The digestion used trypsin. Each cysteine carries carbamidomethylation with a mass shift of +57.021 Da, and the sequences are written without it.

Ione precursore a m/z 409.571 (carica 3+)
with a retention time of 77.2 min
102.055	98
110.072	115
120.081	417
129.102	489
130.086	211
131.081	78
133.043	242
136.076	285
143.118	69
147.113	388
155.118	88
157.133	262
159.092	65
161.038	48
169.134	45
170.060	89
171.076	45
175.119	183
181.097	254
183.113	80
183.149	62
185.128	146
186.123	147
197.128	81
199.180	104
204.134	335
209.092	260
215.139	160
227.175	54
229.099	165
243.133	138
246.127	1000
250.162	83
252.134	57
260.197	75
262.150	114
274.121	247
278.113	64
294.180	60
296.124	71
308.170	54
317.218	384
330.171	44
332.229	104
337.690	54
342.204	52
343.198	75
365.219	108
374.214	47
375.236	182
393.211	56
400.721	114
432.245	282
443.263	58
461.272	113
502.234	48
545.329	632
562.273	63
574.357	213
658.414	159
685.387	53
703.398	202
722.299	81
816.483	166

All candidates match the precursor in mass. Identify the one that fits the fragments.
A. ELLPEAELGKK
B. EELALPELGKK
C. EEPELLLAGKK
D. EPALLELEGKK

The answer is D.

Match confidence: 98%
Interpreted peaks: 102.055 [a1] | 129.102 [y1-H2O] | 130.086 [y1-NH3] | 147.113 [y1] | 209.092 [b2-H2O] | 332.229 [y3] | 343.198 [y6-H2O++] | 393.211 [b4-H2O] | 443.263 [y4-H2O] | 461.272 [y4] | 574.357 [y5] | 685.387 [y6-H2O] | 703.398 [y6] | 816.483 [y7]